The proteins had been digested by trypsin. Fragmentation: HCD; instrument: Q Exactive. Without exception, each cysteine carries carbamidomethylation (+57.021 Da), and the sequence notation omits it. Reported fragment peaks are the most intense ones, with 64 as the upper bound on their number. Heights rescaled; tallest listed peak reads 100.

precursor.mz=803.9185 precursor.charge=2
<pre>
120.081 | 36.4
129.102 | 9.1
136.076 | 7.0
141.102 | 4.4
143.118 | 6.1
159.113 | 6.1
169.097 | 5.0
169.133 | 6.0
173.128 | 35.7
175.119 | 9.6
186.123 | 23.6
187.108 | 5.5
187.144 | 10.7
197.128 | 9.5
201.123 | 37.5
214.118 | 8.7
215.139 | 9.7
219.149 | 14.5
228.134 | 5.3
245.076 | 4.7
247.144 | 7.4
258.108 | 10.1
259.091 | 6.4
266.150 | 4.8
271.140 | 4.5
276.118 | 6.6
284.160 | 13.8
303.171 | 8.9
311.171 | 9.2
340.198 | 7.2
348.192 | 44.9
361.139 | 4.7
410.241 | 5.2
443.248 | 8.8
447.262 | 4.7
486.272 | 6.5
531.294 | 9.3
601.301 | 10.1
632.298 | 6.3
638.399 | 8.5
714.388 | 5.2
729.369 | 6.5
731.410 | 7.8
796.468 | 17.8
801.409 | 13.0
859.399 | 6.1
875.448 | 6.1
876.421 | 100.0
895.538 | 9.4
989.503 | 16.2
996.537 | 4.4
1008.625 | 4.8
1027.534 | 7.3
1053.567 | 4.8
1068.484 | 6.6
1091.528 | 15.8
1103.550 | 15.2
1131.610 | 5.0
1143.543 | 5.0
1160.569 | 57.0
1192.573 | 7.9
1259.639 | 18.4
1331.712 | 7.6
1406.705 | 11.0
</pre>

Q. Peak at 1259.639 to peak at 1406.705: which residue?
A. Delta = 147.066; match: phenylalanine (F) (residue mass 147.068).

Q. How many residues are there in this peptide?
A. Number of residues: 14.

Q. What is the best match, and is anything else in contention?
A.
1) SIFVGNLPFRAEQE (secure)

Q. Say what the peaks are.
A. 120.081: imm(F) | 173.128: a2 | 201.123: b2 | 219.149: int. FV-CO | 228.134: int. NL | 247.144: int. FV | 258.108: y2-H2O | 259.091: y2-NH3 | 271.140: int. VGN | 276.118: y2 | 348.192: b3 | 447.262: b4 | 486.272: b5-H2O | 601.301: b6-NH3 | 632.298: y5 | 714.388: b7-NH3 | 729.369: int. PFRAEQ | 731.410: b7 | 859.399: y7-NH3 | 876.421: y7 | 989.503: y8 | 1103.550: y9 | 1143.543: y10-NH3 | 1160.569: y10 | 1259.639: y11 | 1331.712: b12 | 1406.705: y12

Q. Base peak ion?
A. m/z 876.421 = y7; the last 7 residues (PFRAEQE), charge 1+.